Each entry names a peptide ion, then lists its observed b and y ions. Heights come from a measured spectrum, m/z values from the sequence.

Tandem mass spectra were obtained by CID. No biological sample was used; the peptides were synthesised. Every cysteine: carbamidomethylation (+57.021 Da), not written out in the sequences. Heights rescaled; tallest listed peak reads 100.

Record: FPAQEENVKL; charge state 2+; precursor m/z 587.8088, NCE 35
245.128[9] "b2"
260.197[19] "y2"
316.166[6] "b3"
359.265[7] "y3"
444.224[6] "b4"
465.748[5] "y8 2+"
473.308[9] "y4"
514.275[100] "y9 2+"
522.261[8] "b9 2+"
573.267[7] "b5"
602.351[8] "y5"
702.309[7] "b6"
731.393[19] "y6"
816.352[12] "b7"
859.452[13] "y7"
915.421[57] "b8"
930.489[33] "y8"
1027.542[5] "y9"
1043.516[5] "b9"

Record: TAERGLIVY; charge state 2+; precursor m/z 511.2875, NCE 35
173.092[2] "b2"
182.081[41] "y1"
281.150[48] "y2"
302.135[1] "b3"
371.216[10] "b7 2+"
394.234[7] "y3"
420.751[83] "b8 2+"
458.236[3] "b4"
460.764[1] "y8 2+"
628.341[17] "b6"
720.440[2] "y6"
741.425[91] "b7"
840.494[100] "b8"
849.483[6] "y7"

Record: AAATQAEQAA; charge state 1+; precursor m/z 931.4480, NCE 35
443.225[3] "b5"
489.230[2] "y5"
514.262[6] "b6"
617.289[3] "y6"
643.305[16] "b7"
718.337[5] "y7"
771.363[43] "b8"
789.374[5] "y8"
842.400[100] "b9"

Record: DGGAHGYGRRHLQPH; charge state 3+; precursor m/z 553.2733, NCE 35
230.077[11] "b3"
253.130[18] "y2"
438.173[11] "b5"
472.270[3] "y7 2+"
494.272[5] "y4"
500.781[8] "y8 2+"
514.244[11] "b10 2+"
582.774[13] "b11 2+"
610.823[76] "y10 2+"
631.331[8] "y5"
639.316[13] "b12 2+"
679.353[79] "y11 2+"
703.345[100] "b13 2+"
715.279[13] "b8"
743.382[24] "y13 2+"
751.872[34] "b14 2+"
771.893[3] "y14 2+"

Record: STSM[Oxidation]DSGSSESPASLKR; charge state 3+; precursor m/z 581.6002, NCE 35
189.087[3] "b2"
336.214[4] "y6 2+"
379.730[6] "y7 2+"
487.767[3] "y9 2+"
503.330[2] "y4"
531.283[4] "y10 2+"
538.181[2] "b5"
559.794[17] "y11 2+"
574.367[1] "y5"
603.310[11] "y12 2+"
660.823[28] "y13 2+"
671.420[7] "y6"
734.341[20] "y14 2+"
758.452[2] "y7"
769.267[5] "b8"
777.857[100] "y15 2+"

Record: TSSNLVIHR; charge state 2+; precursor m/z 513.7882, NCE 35
175.119[16] "y1"
189.087[9] "b2"
312.178[45] "y2"
319.211[3] "y5 2+"
376.232[8] "y6 2+"
390.162[6] "b4"
419.748[90] "y7 2+"
425.262[100] "y3"
463.264[32] "y8 2+"
503.246[25] "b5"
524.330[94] "y4"
602.314[16] "b6"
637.414[34] "y5"
715.398[8] "b7"
751.457[29] "y6"
838.489[40] "y7"
852.457[24] "b8"
925.521[2] "y8"

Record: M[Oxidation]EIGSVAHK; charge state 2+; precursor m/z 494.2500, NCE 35
147.113[4] "y1"
227.642[2] "y4 2+"
277.085[28] "b2"
284.172[3] "y2"
355.209[11] "y3"
356.211[8] "y7 2+"
390.169[64] "b3"
420.732[31] "y8 2+"
421.197[15] "b8 2+"
447.191[6] "b4"
454.277[14] "y4"
534.223[3] "b5"
541.309[7] "y5"
598.331[100] "y6"
633.291[2] "b6"
704.328[3] "b7"
711.415[65] "y7"
840.457[3] "y8"
841.387[13] "b8"

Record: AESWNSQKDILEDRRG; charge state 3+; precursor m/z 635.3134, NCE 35
194.624[10] "y3 2+"
201.087[4] "b2"
252.138[4] "y4 2+"
288.119[3] "b3"
373.201[1] "y6 2+"
388.242[10] "y3"
429.743[38] "y7 2+"
466.217[4] "b8 2+"
474.198[4] "b4"
487.257[4] "y8 2+"
503.268[5] "y4"
523.731[3] "b9 2+"
551.304[6] "y9 2+"
580.273[3] "b10 2+"
588.241[12] "b5"
615.333[9] "y10 2+"
658.849[26] "y11 2+"
715.871[51] "y12 2+"
745.395[3] "y6"
758.849[1] "b13 2+"
803.332[3] "b7"
808.911[35] "y13 2+"
852.427[100] "y14 2+"
858.479[5] "y7"
916.948[8] "y15 2+"
1046.454[10] "b9"
1316.692[3] "y11"
1516.691[4] "b13"

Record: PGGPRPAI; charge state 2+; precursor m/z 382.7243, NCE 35
132.102[6] "y1"
155.081[26] "b2"
203.139[1] "y2"
212.103[15] "b3"
233.132[3] "b5 2+"
277.176[2] "y5 2+"
281.658[3] "b6 2+"
300.192[20] "y3"
305.687[2] "y6 2+"
317.177[52] "b7 2+"
456.293[2] "y4"
465.257[31] "b5"
553.346[26] "y5"
562.310[1] "b6"
610.367[66] "y6"
633.347[25] "b7"
667.389[100] "y7"